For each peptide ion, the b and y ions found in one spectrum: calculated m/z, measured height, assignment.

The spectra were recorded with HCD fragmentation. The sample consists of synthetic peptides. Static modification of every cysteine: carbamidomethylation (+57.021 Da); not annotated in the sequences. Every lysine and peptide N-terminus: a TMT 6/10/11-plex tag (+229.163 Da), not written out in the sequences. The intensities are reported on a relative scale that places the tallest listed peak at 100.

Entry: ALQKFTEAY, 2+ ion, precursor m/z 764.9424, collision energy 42
1228.677 : 4 [y8]
1115.593 : 4 [y7]
1046.676 : 1 [b5]
987.535 : 7 [y6]
899.608 : 3 [b4]
674.405 : 3 [b8^2]
638.887 : 18 [b7^2]
574.366 : 19 [b6^2]
542.350 : 62 [b3]
523.842 : 23 [b5^2]
450.308 : 30 [b4^2]
414.291 : 79 [b2]
301.207 : 100 [b1]
253.118 : 3 [y2]
182.081 : 9 [y1]

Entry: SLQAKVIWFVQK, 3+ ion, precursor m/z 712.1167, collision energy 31
1631.009 : 2 [b10]
1531.940 : 1 [b9]
1384.872 : 2 [b8]
1198.792 : 6 [b7]
1148.703 : 6 [y7]
1085.708 : 4 [b6]
1049.635 : 21 [y6]
986.640 : 2 [b5]
936.550 : 52 [y5]
909.574 : 9 [y11^2]
880.037 : 12 [b11^2]
853.032 : 8 [y10^2]
816.008 : 30 [b10^2]
789.003 : 8 [y9^2]
766.474 : 42 [b9^2]
753.484 : 6 [y8^2]
750.471 : 34 [y4]
692.939 : 53 [b8^2]
629.382 : 3 [b4]
603.403 : 31 [y3]
599.900 : 100 [b7^2]
558.345 : 6 [b3]
543.358 : 57 [b6^2]
504.334 : 30 [y2]
493.824 : 23 [b5^2]
468.779 : 2 [y5^2]
430.286 : 5 [b2]
376.276 : 17 [y1]
317.202 : 6 [b1]

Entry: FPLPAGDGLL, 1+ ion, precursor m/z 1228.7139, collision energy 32
1097.619 : 15 [b9]
984.535 : 12 [b8]
927.514 : 50 [b7]
852.483 : 32 [y9]
812.487 : 6 [b6]
755.465 : 20 [b5]
684.428 : 3 [b4]
642.346 : 77 [y7]
587.375 : 100 [b3]
474.291 : 31 [b2]
377.239 : 94 [b1]

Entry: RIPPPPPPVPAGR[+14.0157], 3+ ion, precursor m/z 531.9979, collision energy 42
901.525 : 4 [y9]
804.473 : 12 [y8]
707.420 : 24 [y7]
610.367 : 22 [y6]
541.340 : 1 [b8^2]
513.314 : 2 [y5]
499.793 : 1 [y10^2]
499.355 : 1 [b2]
492.813 : 6 [b7^2]
451.266 : 2 [y9^2]
444.287 : 28 [b6^2]
414.246 : 13 [y4]
402.740 : 3 [y8^2]
395.760 : 100 [b5^2]
386.271 : 8 [b1]
354.214 : 6 [y7^2]
347.234 : 94 [b4^2]
298.708 : 17 [b3^2]
250.181 : 2 [b2^2]
246.156 : 1 [y2]
207.627 : 1 [y4^2]
193.639 : 5 [b1^2]
189.135 : 17 [y1]